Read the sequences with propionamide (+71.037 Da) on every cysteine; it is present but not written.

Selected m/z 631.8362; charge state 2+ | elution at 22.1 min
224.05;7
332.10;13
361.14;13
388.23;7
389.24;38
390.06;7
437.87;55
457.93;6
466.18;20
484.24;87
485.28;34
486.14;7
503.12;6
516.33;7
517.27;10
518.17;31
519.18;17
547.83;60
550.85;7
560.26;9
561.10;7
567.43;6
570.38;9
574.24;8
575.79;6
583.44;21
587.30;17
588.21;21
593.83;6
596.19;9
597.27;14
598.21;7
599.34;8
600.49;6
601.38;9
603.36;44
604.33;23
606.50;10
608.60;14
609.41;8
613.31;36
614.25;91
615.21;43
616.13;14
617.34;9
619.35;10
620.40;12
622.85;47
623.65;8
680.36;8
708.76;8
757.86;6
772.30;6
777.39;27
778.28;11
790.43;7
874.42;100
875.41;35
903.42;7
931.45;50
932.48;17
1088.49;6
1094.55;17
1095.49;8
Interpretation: PAYGPPPSLHAR [99%]
Chemical formula: C58H87N17O15
Precursor error: +0.9 ppm
Matched intensity: 43%
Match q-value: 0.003
From protein: Msx2-interacting protein (Spen, Q62504)
Location: 114-125
Protein's organism: Mus musculus
Observed mass: 1261.658 Da
Cleavage: one end was not made by the enzyme
Order not shown by the fragments: P1-A2, P6-A11
Peak identities:
332.10 → b3
361.14 → a4
389.24 → b4 or y7++
437.87 → y8++
466.18 → y9++
547.83 → y10++
574.24 → y11-H2O++
583.44 → y5 or y11++
622.85 → precursor-H2O++
680.36 → y6 or b7
777.39 → y7
778.28 → y7 iso1
874.42 → y8
875.41 → y8 iso1
931.45 → y9
932.48 → y9 iso1
1088.49 → b11
1094.55 → y10
1095.49 → y10 iso1

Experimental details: The sample comes from Mus musculus. Recorded for this sample: strain: male embryonic stem cells, Xist-TetOP; material: differentiating embryonic stem cells; treatment: doxycycline (Xist induction); dose: 1.5 µg/ml; time: day 3 of differentiation; medium: LIF withdrawal differentiation medium (DMEM, 10% FBS); extract: Xist ChIRP pull-down, SDS-PAGE separated. Cleavage enzyme: trypsin. What were the spectra measured on? LTQ Orbitrap Velos. Fragment m/z values are accurate only to about 0.5.